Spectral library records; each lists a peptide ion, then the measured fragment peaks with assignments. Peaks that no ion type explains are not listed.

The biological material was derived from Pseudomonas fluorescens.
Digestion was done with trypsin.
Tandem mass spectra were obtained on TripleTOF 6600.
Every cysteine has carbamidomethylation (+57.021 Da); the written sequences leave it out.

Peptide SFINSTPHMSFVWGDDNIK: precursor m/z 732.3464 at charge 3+
1960.922  100 "y17"
1847.842  86 "y16"
847.397  63 "y7"
661.316  40 "y6"
207.115  37 "a2"
86.097  26 "imm(L/I)"
235.112  22 "b2"
1545.718  18 "y13"
1180.561  16 "y10"
867.403  9 "y15++"
1348.630  9 "b12"
946.461  9 "y8"
1311.603  8 "y11"
1249.570  6 "b11"
1093.527  5 "y9"
489.264  4 "y4"
972.456  4 "y17-NH3++"
120.081  4 "imm(F)"
1646.762  4 "y14"
604.292  3 "y5"
348.190  3 "b3"
1830.822  3 "y16-NH3"
159.090  3 "imm(W)"
656.303  2 "y11++"
884.411  2 "b8"
129.104  2 "y1-H2O"
Conf.: confident

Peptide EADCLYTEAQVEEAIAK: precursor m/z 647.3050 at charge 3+
660.354  100 "y6"
759.425  73 "y7"
887.482  57 "y8"
86.097  26 "imm(L/I)"
958.519  25 "y9"
531.308  20 "y5"
752.288  19 "b6"
982.383  17 "b8"
589.229  12 "b5"
1181.477  12 "b10"
129.101  11 "y1-H2O"
1053.430  8 "b9"
571.217  8 "b5-H2O"
218.148  7 "y2"
964.370  7 "b8-H2O"
1087.563  7 "y10"
136.076  6 "imm(Y)"
201.125  5 "y2-NH3"
734.285  5 "b6-H2O"
835.335  5 "b7-H2O"
Conf.: confident

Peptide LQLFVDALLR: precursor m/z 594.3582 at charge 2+
1187.706  100 "precursor"
946.566  73 "y8"
833.490  37 "y7"
242.149  16 "b2"
86.097  14 "imm(L/I)"
686.414  13 "y6"
587.348  6 "y5"
120.080  3 "imm(F)"
1057.586  3 "y9-NH3"
472.325  2 "y4"
716.392  1 "b6"
175.118  1 "y1"
225.123  1 "b2-NH3"
Conf.: confident

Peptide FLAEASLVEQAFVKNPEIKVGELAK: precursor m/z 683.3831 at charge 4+
2470.358  100 "y23"
2730.503  86 "precursor"
233.166  22 "a2"
2270.265  22 "y21"
2199.237  16 "y20"
1999.128  15 "y18"
261.161  14 "b2"
86.097  14 "imm(L/I)"
2399.296  13 "y22"
120.081  11 "imm(F)"
1083.641  11 "y10"
272.125  11 "internal-AEA"
1900.050  8 "y17"
1197.690  6 "y11"
1771.014  6 "y16"
616.362  5 "y6"
129.103  5 "y1-H2O"
857.547  4 "y8"
2583.442  3 "y24"
Conf.: confident